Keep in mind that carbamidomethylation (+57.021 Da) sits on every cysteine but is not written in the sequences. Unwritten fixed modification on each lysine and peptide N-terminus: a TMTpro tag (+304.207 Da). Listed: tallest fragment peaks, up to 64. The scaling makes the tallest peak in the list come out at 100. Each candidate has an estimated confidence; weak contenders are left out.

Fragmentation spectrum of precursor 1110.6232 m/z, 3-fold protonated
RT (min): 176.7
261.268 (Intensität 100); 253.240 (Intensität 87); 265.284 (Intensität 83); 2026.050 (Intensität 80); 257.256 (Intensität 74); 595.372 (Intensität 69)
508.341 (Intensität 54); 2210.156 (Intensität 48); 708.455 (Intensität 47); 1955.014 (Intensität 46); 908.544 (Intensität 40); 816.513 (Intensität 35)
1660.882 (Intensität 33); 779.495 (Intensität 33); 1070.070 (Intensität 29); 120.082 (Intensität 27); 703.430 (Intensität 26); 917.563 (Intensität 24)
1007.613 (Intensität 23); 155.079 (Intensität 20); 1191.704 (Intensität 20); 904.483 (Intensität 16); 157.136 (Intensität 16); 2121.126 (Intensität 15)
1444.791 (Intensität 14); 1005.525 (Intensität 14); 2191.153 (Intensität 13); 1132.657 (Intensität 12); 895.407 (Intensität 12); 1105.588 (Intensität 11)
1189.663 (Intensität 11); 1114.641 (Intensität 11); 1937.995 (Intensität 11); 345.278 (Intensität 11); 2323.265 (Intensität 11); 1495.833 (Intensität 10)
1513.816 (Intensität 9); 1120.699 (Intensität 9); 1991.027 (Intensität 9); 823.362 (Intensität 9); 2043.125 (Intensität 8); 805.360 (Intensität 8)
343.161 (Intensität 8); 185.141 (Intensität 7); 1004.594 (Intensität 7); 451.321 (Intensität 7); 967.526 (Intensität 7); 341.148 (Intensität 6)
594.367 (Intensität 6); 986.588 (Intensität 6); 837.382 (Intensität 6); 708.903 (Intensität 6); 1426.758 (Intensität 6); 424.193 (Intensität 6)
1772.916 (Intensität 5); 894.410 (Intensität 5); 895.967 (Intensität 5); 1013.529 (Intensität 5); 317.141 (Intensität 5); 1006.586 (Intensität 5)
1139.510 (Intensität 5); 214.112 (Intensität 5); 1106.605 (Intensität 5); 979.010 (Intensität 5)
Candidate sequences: {"DGLILTSQGPGTSFEFALAIVEALSGK": "99%"}
Mods: only the fixed ones
Formula: C139[13C]14H247N31[15N]4O46
Calculated monoisotopic mass: 3328.8416 Da
Error: +1.9 ppm
Bonds covered: 18 of 26
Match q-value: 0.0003
Source protein: protein deglycase (Park7, G3IEU2)
Protein positions: 149-175
Measured neutral mass: 3328.848 Da
Ions assigned: 2026.050 = b(17)+ | 595.372 = y(3)+ | 508.341 = y(2)+ | 2210.156 = b(19)+ | 708.455 = y(4)+ | 1955.014 = b(16)+ | 908.544 = y(6)+ | 816.513 = b(5)+ | 1660.882 = b(14)-H2O+ | 779.495 = y(5)+ | 120.082 = F immonium | 703.430 = b(4)+ | 917.563 = b(6)+ | 1007.613 = y(7)+ | 1191.704 = y(9)+ | 2121.126 = b(18)-H2O+ | 1444.791 = b(12)+ | 1132.657 = b(8)+ | 1189.663 = b(9)+ | 1114.641 = b(8)-H2O+ | 1937.995 = b(16)-NH3+ | 2323.265 = b(20)+ | 1513.816 = b(13)-H2O+ | 1120.699 = y(8)+ | 343.161 = PGTS internal | 1004.594 = b(7)+ | 451.321 = y(1)+ | 986.588 = b(7)-H2O+ | 1426.758 = b(12)-H2O+

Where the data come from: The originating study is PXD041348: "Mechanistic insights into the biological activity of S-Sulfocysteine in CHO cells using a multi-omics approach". The sample was taken from Cricetulus griseus. Conditions of this sample: run type: fraction series; strain: CHO-K1 GS; material: cells; extract: tryptic peptides, high pH reversed-phase fraction; fraction: fraction 1. Proteins were cut into peptides with trypsin. Acquisition instrument: timsTOF Pro.